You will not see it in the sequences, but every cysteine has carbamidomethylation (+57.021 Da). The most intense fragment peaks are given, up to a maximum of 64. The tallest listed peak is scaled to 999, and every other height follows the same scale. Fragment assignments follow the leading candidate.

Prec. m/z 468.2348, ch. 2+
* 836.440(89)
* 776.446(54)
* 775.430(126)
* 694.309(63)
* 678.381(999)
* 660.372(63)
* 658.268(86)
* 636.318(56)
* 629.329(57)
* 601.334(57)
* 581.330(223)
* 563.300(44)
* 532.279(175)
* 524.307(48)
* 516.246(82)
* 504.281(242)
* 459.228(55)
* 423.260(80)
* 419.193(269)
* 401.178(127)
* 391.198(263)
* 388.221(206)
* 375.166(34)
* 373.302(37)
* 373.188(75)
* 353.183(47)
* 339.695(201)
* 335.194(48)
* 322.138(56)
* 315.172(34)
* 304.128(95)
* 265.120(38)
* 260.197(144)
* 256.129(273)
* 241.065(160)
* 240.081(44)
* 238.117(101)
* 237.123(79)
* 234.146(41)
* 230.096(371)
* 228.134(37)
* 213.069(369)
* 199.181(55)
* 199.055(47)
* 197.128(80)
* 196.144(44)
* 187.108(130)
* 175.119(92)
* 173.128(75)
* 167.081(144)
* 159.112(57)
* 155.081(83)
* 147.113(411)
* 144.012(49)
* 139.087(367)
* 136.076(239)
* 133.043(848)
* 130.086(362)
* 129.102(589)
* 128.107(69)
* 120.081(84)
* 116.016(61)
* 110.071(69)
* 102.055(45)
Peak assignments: 147.113 (y1) | 260.197 (y2) | 423.260 (y3) | 524.307 (y4) | 581.330 (y5) | 678.381 (y6) | 339.695 (y6^2+) | 775.430 (y7) | 388.221 (y7^2+) | 129.102 (y1-H2O) | 130.086 (y1-NH3) | 660.372 (y6-H2O) | 240.081 (b2-H2O) | 658.268 (b6-H2O) | 133.043 (a1) | 230.096 (a2) | 459.228 (precursor-H2O^2+) | 155.081 (PG internal) | 237.123 (TY-CO internal) | 238.117 (PGT-H2O internal) | 256.129 (PGT internal) | 265.120 (TY internal) | 304.128 (GTY-H2O internal) | 322.138 (GTY internal) | 353.183 (PPGT internal) | 419.193 (PGTY internal) | 516.246 (PPGTY internal) | 532.279 (PGTYL internal) | 629.329 (PPGTYL internal) | 136.076 (Imm-Y)
Possible sequences:
#1 CPPGTYLK [secure, 99%]
Modifications: only the fixed ones
Calculated mass: 934.4582 Da
Backbone bonds with an ion: 7 of 7
Protein's organism: Homo sapiens
Stretches of unproven order: none

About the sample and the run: Species of origin: Homo sapiens. Protease: trypsin. The technique used to fragment the peptides was HCD.